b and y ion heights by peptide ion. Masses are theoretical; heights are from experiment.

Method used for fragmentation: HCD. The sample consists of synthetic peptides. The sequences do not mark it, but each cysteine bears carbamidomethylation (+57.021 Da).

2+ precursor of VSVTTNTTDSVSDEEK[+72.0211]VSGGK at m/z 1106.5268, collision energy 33
BEGIN PEAKS
(348.188 | 100) = y(4)
(447.256 | 64) = y(5)
(776.415 | 46) = y(7)
(905.457 | 28) = y(8)
(976.453 | 35) = b(18)(2+)
(1107.516 | 89) = y(10)
(1206.585 | 38) = y(11)
(1408.644 | 55) = y(13)
(1509.692 | 55) = y(14)
(1610.739 | 35) = y(15)
END PEAKS

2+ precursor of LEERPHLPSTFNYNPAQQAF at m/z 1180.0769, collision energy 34
BEGIN PEAKS
(166.086 | 17) = y(1)
(237.123 | 12) = y(2)
(365.182 | 10) = y(3)
(528.278 | 29) = b(4)
(654.341 | 15) = b(11)(2+)
(661.330 | 38) = y(6)
(711.362 | 9) = b(12)(2+)
(762.389 | 28) = b(6)
(792.894 | 10) = b(13)(2+)
(849.915 | 49) = b(14)(2+)
(875.473 | 100) = b(7)
(898.442 | 18) = b(15)(2+)
(933.960 | 17) = b(16)(2+)
(997.990 | 12) = b(17)(2+)
(1097.537 | 9) = b(19)(2+)
(1421.717 | 21) = b(12)
(1584.781 | 19) = b(13)
(1698.823 | 59) = b(14)
END PEAKS

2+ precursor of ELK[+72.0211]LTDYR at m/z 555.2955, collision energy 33
BEGIN PEAKS
(175.119 | 8) = y(1)
(243.134 | 9) = b(2)
(338.182 | 100) = y(2)
(434.232 | 4) = y(6)(2+)
(443.250 | 12) = b(3)
(453.209 | 12) = y(3)
(554.257 | 49) = y(4)
(667.341 | 74) = y(5)
(867.457 | 37) = y(6)
(980.541 | 1) = y(7)
END PEAKS

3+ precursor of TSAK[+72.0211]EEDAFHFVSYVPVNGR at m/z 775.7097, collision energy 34
BEGIN PEAKS
(175.119 | 13) = y(1)
(189.087 | 19) = b(2)
(232.140 | 4) = y(2)
(260.124 | 2) = b(3)
(271.656 | 6) = y(5)(2+)
(346.183 | 6) = y(3)
(445.252 | 4) = y(4)
(460.240 | 9) = b(4)
(542.305 | 100) = y(5)
(589.283 | 2) = b(5)
(594.762 | 3) = b(10)(2+)
(637.836 | 11) = y(11)(2+)
(641.373 | 23) = y(6)
(668.296 | 1) = b(11)(2+)
(711.370 | 2) = y(12)(2+)
(718.325 | 2) = b(6)
(746.888 | 1) = y(13)(2+)
(804.436 | 18) = y(7)
(868.923 | 8) = y(15)(2+)
(891.468 | 70) = y(8)
(904.389 | 2) = b(8)
(933.444 | 20) = y(16)(2+)
(990.537 | 59) = y(9)
(1033.503 | 10) = y(17)(2+)
(1069.021 | 6) = y(18)(2+)
(1112.537 | 3) = y(19)(2+)
(1137.605 | 55) = y(10)
(1188.517 | 3) = b(10)
(1274.664 | 21) = y(11)
(1335.585 | 2) = b(11)
(1421.732 | 7) = y(12)
(1492.770 | 3) = y(13)
(1607.797 | 1) = y(14)
END PEAKS

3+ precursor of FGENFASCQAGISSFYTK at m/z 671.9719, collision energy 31
BEGIN PEAKS
(147.113 | 42) = y(1)
(205.097 | 14) = b(2)
(248.160 | 17) = y(2)
(323.166 | 7) = y(5)(2+)
(366.682 | 1) = y(6)(2+)
(411.224 | 27) = y(3)
(423.224 | 5) = y(7)(2+)
(448.183 | 34) = b(4)
(558.292 | 16) = y(4)
(595.251 | 24) = b(5)
(645.324 | 39) = y(5)
(666.288 | 25) = b(6)
(710.332 | 8) = y(13)(2+)
(732.356 | 100) = y(6)
(753.320 | 7) = b(7)
(845.440 | 19) = y(7)
(902.462 | 62) = y(8)
(913.351 | 5) = b(8)
(973.499 | 36) = y(9)
(1041.409 | 9) = b(9)
(1101.557 | 10) = y(10)
(1112.447 | 1) = b(10)
(1169.468 | 3) = b(11)
(1261.588 | 5) = y(11)
(1348.620 | 2) = y(12)
END PEAKS

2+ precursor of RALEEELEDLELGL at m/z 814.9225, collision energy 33
BEGIN PEAKS
(132.102 | 6) = y(1)
(189.123 | 18) = y(2)
(228.146 | 2) = b(2)
(302.207 | 11) = y(3)
(341.230 | 3) = b(3)
(421.224 | 3) = b(7)(2+)
(470.272 | 7) = b(4)
(485.746 | 7) = b(8)(2+)
(543.259 | 11) = b(9)(2+)
(599.315 | 9) = b(5)
(728.357 | 31) = b(6)
(841.441 | 21) = b(7)
(970.484 | 19) = b(8)
(1085.511 | 100) = b(9)
(1198.595 | 24) = b(10)
(1327.638 | 71) = b(11)
(1440.722 | 3) = b(12)
(1497.743 | 2) = b(13)
END PEAKS

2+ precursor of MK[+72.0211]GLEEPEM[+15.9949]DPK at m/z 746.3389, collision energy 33
BEGIN PEAKS
(147.113 | 25) = y(1)
(244.166 | 95) = y(2)
(332.164 | 77) = b(2)
(359.193 | 7) = y(3)
(389.185 | 85) = b(3)
(502.269 | 11) = b(4)
(506.228 | 20) = y(4)
(631.312 | 4) = b(5)
(635.271 | 4) = y(5)
(680.819 | 4) = y(11)(2+)
(732.323 | 100) = y(6)
(861.366 | 21) = y(7)
(990.408 | 43) = y(8)
(1103.493 | 18) = y(9)
(1160.514 | 92) = y(10)
END PEAKS

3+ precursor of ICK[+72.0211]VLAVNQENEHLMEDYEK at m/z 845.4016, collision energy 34
BEGIN PEAKS
(147.113 | 82) = y(1)
(276.155 | 61) = y(2)
(439.219 | 88) = y(3)
(532.740 | 17) = y(8)(2+)
(554.246 | 61) = y(4)
(654.282 | 6) = y(10)(2+)
(683.288 | 61) = y(5)
(782.833 | 22) = y(12)(2+)
(814.329 | 100) = y(6)
(839.854 | 71) = y(13)(2+)
(889.388 | 60) = y(14)(2+)
(924.907 | 74) = y(15)(2+)
(927.413 | 88) = y(7)
(981.449 | 78) = y(16)(2+)
(1030.983 | 28) = y(17)(2+)
(1064.472 | 95) = y(8)
(1131.041 | 10) = y(18)(2+)
(1193.514 | 34) = y(9)
(1307.557 | 71) = y(10)
(1436.600 | 63) = y(11)
(1564.658 | 19) = y(12)
(1678.701 | 63) = y(13)
(1777.770 | 18) = y(14)
(1848.807 | 13) = y(15)
(1961.891 | 10) = y(16)
END PEAKS